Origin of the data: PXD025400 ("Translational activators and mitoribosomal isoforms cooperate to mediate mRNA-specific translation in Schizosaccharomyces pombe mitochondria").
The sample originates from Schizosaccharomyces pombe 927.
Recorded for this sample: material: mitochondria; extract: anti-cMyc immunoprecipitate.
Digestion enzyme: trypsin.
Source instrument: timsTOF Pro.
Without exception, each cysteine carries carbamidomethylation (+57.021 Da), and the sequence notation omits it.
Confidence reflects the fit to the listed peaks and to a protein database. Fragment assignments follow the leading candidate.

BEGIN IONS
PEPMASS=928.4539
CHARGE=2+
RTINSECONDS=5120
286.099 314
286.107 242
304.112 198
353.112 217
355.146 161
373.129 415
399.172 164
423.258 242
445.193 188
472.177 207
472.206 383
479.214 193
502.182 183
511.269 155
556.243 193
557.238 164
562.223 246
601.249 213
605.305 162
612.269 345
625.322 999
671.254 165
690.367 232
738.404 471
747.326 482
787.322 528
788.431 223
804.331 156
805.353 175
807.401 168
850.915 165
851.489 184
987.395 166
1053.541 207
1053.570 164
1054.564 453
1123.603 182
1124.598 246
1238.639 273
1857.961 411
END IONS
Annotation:
y3	423.258
y5	625.322
y6	738.404
y7	851.489
y10	1123.603
b3	304.112
b8	804.331
b3-H2O	286.107
b4-H2O	373.129
b5-H2O	472.206
b6-H2O	601.249
b8-NH3	787.322
b10-H2O	987.395
internal ESVE	445.193
internal ISDY	479.214
y10 13C	1124.598
Sequence: SSESVENASNLISDYLK
Confidence in the match: strong, 90%
Alternative assignments: none close
Modifications: none | Precursor mass error: +4.6 ppm | Share of listed intensity explained: 47% | Cleavages seen: 7 of 16 | Neutral mass: 1854.893 Da | Residues the ladder does not order: S1-E3, S4-N7, S9-N10, S13-D14, Y15-K17